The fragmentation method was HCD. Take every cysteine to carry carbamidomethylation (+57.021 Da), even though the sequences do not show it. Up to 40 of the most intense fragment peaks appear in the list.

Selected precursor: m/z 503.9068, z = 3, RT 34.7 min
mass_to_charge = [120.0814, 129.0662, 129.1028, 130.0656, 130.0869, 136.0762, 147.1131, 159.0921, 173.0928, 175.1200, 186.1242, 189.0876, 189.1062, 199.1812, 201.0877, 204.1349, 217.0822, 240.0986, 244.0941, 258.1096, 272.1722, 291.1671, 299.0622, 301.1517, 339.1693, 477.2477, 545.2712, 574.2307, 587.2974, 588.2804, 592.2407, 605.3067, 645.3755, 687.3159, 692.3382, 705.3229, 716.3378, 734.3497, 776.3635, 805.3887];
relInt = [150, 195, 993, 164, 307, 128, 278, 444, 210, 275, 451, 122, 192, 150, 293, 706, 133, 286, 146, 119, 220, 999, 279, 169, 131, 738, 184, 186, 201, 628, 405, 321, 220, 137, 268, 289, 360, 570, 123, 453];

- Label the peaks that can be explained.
  147.1131: y1; 204.1349: y2; 291.1671: y3; 477.2477: y4; 605.3067: y5; 734.3497: y6; 805.3887: y7; 173.0928: b3^2+; 592.2407: b5; 705.3229: b6; 776.3635: b7; 129.1028: y1-H2O; 130.0869: y1-NH3; 186.1242: y2-H2O; 587.2974: y5-H2O; 588.2804: y5-NH3; 716.3378: y6-H2O; 574.2307: b5-H2O; 687.3159: b6-H2O; 189.0876: internal TS; 201.0877: internal AE; 217.0822: internal DT; 240.0986: internal EQ-H2O; 258.1096: internal EQ; 159.0921: immonium W

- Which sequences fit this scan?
    KDTSCLAEQWSGK (0.99)

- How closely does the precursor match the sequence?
  m/z (calc) = 503.9049; error = +3.7 ppm.

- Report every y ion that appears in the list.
  y1, y2, y3, y4, y5, y6 and y7.

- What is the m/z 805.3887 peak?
  m/z 805.3887 is identified as y7, representing the last 7 residues (AEQWSGK), charge 1+.